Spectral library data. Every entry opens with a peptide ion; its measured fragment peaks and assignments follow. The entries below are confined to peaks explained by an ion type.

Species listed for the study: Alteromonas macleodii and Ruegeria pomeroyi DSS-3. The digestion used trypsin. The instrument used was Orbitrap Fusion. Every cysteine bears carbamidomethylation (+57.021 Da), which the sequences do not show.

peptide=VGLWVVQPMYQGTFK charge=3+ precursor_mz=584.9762
1. 157.097 11 <b2>
2. 159.091 59 <immonium W>
3. 294.181 14 <y2>
4. 357.191 27 <internal-GLW>
5. 428.268 23 <a4>
6. 452.249 37 <y4>
7. 456.261 48 <b4>
8. 486.233 18 <y8++>
9. 527.332 20 <a5>
10. 555.331 58 <b5>
11. 563.287 16 <y5-NH3>
12. 654.396 19 <b6>
13. 743.371 65 <y6>
14. 874.411 24 <y7>
15. 971.464 100 <y8>
Reliability: 0.99

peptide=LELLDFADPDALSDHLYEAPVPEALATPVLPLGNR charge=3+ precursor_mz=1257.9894
1. 175.118 5 <y1>
2. 197.128 8 <internal-PV>
3. 199.107 4 <internal-TP>
4. 215.138 22 <a2>
5. 227.102 18 <internal-PE>
6. 243.133 82 <b2>
7. 298.139 34 <internal-EAP>
8. 334.139 8 <internal-DFA>
9. 342.202 15 <internal-LLD>
10. 356.217 55 <b3>
11. 383.229 5 <internal-LATP>
12. 411.222 15 <internal-PEAL>
13. 441.307 8 <a4>
14. 469.304 8 <b4>
15. 471.245 8 <internal-ELLD>
16. 482.260 10 <internal-PEALA>
17. 539.297 8 <y5-NH3>
18. 556.318 46 <y5>
19. 583.307 5 <internal-PEALAT>
20. 584.325 12 <b5>
21. 669.400 14 <y6>
22. 724.414 11 <y14++>
23. 724.911 11 <y14++ isotope>
24. 865.522 100 <y8>
25. 917.462 9 <b8>
26. 966.571 42 <y9>
27. 1037.612 42 <y10>
28. 1150.694 23 <y11>
29. 1221.746 17 <y12>
30. 1419.247 4 <y27-H2O++>
31. 1428.258 20 <y27++>
32. 1447.822 84 <y14>
33. 1643.938 39 <y16>
34. 1652.793 10 <b15>
35. 1714.991 9 <y17>
36. 2007.069 8 <y19>
37. 2120.147 8 <y20>
38. 2128.991 10 <b19>
Reliability: 0.99